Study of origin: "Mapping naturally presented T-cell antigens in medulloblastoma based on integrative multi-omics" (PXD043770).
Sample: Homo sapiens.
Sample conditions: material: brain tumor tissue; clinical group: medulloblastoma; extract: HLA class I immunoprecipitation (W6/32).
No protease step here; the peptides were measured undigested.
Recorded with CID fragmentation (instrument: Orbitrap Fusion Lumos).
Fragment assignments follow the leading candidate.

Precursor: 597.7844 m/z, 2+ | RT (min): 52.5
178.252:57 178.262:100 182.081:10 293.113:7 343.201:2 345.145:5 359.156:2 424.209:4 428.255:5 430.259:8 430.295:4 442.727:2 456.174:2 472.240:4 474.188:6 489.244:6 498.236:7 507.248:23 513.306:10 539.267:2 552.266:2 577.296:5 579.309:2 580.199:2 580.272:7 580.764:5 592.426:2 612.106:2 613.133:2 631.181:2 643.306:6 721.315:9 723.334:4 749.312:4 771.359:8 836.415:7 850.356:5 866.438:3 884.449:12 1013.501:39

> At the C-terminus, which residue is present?
Y = tyrosine.

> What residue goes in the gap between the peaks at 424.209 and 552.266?
The residue matching the gap of 128.057 is glutamine (Q), residue mass 128.059.

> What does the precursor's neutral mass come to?
Neutral mass = 2 × (m/z − 1.00728) = 1193.554 Da.

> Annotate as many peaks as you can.
182.08 → y1 +Y
424.21 → y3 +LE
552.27 → y4 +Q
723.33 → y6 +GN
836.42 → y7 +L
359.16 → b3 +QTE
472.24 → b4 +L
643.31 → b6 +GN
771.36 → b7 +Q
884.45 → b8 +L
1013.50 → b9 +E
293.11 → y2-H2O
866.44 → b8-H2O

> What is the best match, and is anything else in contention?
QTELGNQLEY
Match confidence: very strong, 99%
Close rivals: none found
Probably mixed in: STEQFQEYY, charge 2, m/z 597.75; its peaks: y2 345.15, y3 474.19, b6 721.32, y5 749.31, b7 850.36